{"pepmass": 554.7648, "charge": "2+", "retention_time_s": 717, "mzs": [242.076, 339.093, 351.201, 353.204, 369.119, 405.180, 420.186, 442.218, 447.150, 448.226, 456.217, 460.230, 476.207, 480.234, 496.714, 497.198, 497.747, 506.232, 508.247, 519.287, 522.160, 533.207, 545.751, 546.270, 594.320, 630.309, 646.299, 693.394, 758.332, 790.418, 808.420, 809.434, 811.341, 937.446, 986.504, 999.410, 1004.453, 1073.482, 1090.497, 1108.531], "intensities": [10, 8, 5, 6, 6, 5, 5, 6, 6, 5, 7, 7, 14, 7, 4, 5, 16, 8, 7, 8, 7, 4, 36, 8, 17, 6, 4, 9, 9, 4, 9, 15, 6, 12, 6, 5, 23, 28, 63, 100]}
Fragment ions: y3 = 351.20, y5 = 594.32, y6 = 693.39, y7 = 808.42, y9 2+ = 497.75, b7 = 758.33, y4-H2O = 448.23, y7-H2O = 790.42, y8-H2O 2+ = 460.23, b5-H2O = 497.20, precursor = 1108.53
Best candidate: NGEDVKDGFK
Est. probability: 0.99
Other contenders: -
Intensity explained: 36%; Cleavages seen: 5 of 9; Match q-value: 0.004; Source protein: Outer membrane protein beta-barrel domain-containing protein (Fjoh_0125, A5FNR0); Species: Flavobacterium johnsoniae; Peptide ends: one end was not made by the enzyme; Stretches of unproven order: G2-E3, K6-D7, G8-K10

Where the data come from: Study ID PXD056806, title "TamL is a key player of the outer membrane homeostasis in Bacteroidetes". Species: Flavobacterium johnsoniae. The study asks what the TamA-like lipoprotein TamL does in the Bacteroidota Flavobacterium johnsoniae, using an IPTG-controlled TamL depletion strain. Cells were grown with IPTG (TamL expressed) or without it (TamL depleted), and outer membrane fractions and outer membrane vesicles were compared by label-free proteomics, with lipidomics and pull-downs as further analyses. Sample conditions: medium: CYE medium. Digest: trypsin. Instrument | timsTOF Pro.